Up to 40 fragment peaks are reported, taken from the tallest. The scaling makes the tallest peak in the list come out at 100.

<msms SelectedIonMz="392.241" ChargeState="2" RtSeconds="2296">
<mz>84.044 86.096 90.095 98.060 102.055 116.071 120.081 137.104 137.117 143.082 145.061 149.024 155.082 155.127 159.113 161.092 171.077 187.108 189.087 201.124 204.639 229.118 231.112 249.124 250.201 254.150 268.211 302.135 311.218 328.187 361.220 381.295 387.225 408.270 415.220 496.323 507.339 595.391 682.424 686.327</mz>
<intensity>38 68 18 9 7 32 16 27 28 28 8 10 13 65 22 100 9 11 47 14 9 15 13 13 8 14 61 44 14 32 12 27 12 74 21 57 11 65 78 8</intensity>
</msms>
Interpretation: TSVDILK[+8.0142] - 65%; or TSVDIIK[+8.0142] - 35%
The sequence fits with Ile and with Leu.
Neutral mass: 782.467 Da
Peak assignments under the best match:
ion	m/z
L/I immonium	86.096
y1-H2O	137.117
y1	155.127
int(SV-CO)	159.113
a2	161.092
b2-H2O	171.077
int(SV)	187.108
b2	189.087
int(DI-CO)	201.124
int(DI)	229.118
y2-H2O	250.201
y2	268.211
int(SVD)	302.135
int(VDI)	328.187
y3	381.295
int(SVDI)	415.220
y4	496.323
y5	595.391
y6	682.424

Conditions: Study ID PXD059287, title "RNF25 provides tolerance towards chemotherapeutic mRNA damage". The analysed material came from Homo sapiens. Recorded for this sample: strain: HAP1; material: cells; dose: 5 µM; time: 4 hours; extract: diGly (ubiquitin remnant) peptide enrichment. Digestion enzyme: trypsin. Recorded with HCD fragmentation (instrument: Q Exactive Plus).